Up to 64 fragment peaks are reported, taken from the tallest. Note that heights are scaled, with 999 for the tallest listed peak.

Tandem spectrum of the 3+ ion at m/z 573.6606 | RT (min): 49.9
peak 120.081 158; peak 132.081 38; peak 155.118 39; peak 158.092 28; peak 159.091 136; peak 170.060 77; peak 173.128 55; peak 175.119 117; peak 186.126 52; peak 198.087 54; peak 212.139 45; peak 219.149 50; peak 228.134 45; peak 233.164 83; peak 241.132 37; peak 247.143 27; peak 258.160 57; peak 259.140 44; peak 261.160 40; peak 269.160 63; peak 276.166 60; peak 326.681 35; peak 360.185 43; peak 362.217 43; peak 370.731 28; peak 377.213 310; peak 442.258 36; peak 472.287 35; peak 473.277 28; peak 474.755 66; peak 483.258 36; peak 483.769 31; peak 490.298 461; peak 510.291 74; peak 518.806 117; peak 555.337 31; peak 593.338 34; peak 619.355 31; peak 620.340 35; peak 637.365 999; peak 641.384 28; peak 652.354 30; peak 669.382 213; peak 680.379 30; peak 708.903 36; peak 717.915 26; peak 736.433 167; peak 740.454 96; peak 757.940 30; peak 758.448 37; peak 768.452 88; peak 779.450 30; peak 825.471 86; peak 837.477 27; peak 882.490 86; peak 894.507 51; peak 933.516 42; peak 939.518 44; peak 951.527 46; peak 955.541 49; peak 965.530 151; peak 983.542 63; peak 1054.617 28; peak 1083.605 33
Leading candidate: WVRLNVGGTVFLTTR (prob. 0.99)
Error: -1.6 ppm
Intensity explained: 80%
Bonds covered: 12 of 14
From protein: BTB/POZ domain-containing protein KCTD17 (KCTD17, Q8N5Z5)
Residues: 25-39
Organism: Homo sapiens
Residues whose order the peaks leave open: W1-R3
Explained peaks:
m/z 175.119: y1
m/z 276.166: y2
m/z 377.213: y3
m/z 490.298: y4
m/z 637.365: y5
m/z 736.433: y6
m/z 837.477: y7
m/z 894.507: y8
m/z 951.527: y9
m/z 442.258: b3
m/z 555.337: b4
m/z 669.382: b5
m/z 768.452: b6
m/z 825.471: b7
m/z 882.490: b8
m/z 983.542: b9
m/z 158.092: y1-NH3
m/z 259.140: y2-NH3
m/z 360.185: y3-NH3
m/z 472.287: y4-H2O
m/z 473.277: y4-NH3
m/z 619.355: y5-H2O
m/z 620.340: y5-NH3
m/z 933.516: y9-H2O
m/z 708.903: y13-NH3 2+
m/z 757.940: y14-H2O 2+
m/z 652.354: b5-NH3
m/z 326.681: b5-NH3 2+
m/z 965.530: b9-H2O
m/z 258.160: a2
m/z 641.384: a5
m/z 740.454: a6
m/z 955.541: a9
m/z 219.149: int(VF-CO)
m/z 228.134: int(LN)
m/z 233.164: int(FL-CO)
m/z 247.143: int(VF)
m/z 261.160: int(FL)
m/z 120.081: immonium F
m/z 159.091: immonium W
m/z 758.448: y14-H2O 2+ isotope

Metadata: organism=Homo sapiens. The digesting enzyme was trypsin. For these spectra the fragmentation method was HCD.